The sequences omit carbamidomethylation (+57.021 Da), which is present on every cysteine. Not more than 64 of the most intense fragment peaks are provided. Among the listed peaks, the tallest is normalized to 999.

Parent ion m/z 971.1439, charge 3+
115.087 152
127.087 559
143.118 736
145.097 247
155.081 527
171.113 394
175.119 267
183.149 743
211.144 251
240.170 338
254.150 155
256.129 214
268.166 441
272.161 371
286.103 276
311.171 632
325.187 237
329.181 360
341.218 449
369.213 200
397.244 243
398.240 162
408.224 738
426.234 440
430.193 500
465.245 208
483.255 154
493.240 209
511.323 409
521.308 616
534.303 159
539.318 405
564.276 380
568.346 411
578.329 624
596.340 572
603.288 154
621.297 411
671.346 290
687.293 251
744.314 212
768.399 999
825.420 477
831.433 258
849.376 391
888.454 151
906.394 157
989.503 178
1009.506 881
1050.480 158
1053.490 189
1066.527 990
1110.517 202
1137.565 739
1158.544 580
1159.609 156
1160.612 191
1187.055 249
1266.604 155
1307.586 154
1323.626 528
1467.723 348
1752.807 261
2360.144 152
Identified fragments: 175.119 -> y1, 671.346 -> y7, 768.399 -> y8, 825.420 -> y9, 1009.506 -> y11, 1066.527 -> y12, 1137.565 -> y13, 1266.604 -> y14, 1323.626 -> y15, 1053.490 -> y24^2, 1158.544 -> y26^2, 1187.055 -> y27^2, 171.113 -> b2, 272.161 -> b3, 329.181 -> b4, 426.234 -> b5, 539.318 -> b6, 596.340 -> b7, 254.150 -> b3-H2O, 311.171 -> b4-H2O, 408.224 -> b5-H2O, 521.308 -> b6-H2O, 578.329 -> b7-H2O, 143.118 -> a2, 398.240 -> a5, 511.323 -> a6, 568.346 -> a7, 127.087 -> int GP-CO, 155.081 -> int GP, 183.149 -> int PI-CO, 211.144 -> int PI, 256.129 -> int TGP, 268.166 -> int GPI, 286.103 -> int P(ox)GD, 325.187 -> int GPIG, 369.213 -> int LTGP, 430.193 -> int DKGE
ID: GLTGPIGPP(ox)GP(ox)AGAP(ox)GDKGEAGPSGPP(ox)GPTGAR
Confidence in the match: 0.55
Other candidates: none
Neutral mass: 2910.410 Da

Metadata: Species in the dataset: Homo sapiens and Mus musculus. Recorded for this sample: strain: HEp3; material: tumor xenograft; health: head and neck squamous cell carcinoma; tumor state: proliferative; extract: decellularized ECM-enriched insoluble fraction. Proteins were proteolysed with trypsin. These spectra were measured on LTQ Orbitrap Velos.